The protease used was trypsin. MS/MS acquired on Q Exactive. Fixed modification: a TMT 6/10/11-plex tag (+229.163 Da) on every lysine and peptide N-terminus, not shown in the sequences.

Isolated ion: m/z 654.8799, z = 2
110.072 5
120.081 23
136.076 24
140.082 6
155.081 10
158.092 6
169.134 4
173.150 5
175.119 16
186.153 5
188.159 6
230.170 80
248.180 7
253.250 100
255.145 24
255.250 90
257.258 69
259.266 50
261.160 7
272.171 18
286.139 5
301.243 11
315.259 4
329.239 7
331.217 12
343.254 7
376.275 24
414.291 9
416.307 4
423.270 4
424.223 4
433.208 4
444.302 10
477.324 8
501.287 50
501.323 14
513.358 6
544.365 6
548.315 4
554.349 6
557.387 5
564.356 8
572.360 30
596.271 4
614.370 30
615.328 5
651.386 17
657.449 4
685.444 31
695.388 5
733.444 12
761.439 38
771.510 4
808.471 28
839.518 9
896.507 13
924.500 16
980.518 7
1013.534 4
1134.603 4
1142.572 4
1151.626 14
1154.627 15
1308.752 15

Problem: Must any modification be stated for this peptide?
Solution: Nope.

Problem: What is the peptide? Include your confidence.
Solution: VGDIFYIPR (0.99)

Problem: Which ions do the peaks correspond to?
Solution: 120.081 -> F immonium, 136.076 -> Y immonium, 158.092 -> y1-17, 175.119 -> y1, 230.170 -> cleaved tag, 255.145 -> y2-17, 272.171 -> y2, 286.139 -> internal GDI, 301.243 -> a1, 329.239 -> b1, 424.223 -> internal IFY, 433.208 -> internal GDIF, 501.287 -> b3, 548.315 -> y4, 614.370 -> b4, 695.388 -> y5, 733.444 -> a5, 761.439 -> b5, 808.471 -> y6, 896.507 -> a6, 924.500 -> b6, 980.518 -> y8, 1308.752 -> precursor

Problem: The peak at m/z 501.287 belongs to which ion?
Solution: Peak m/z 501.287 -> b3: the first 3 residues (VGD), charge 1+.

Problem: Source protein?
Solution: Cupin type-1 domain-containing protein (KIW84_076090, A0A9D4VX01, Pisum sativum), residues 335 to 343.

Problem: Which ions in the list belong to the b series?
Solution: b1, b3, b4, b5 and b6.

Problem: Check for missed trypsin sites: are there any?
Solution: Zero missed sites.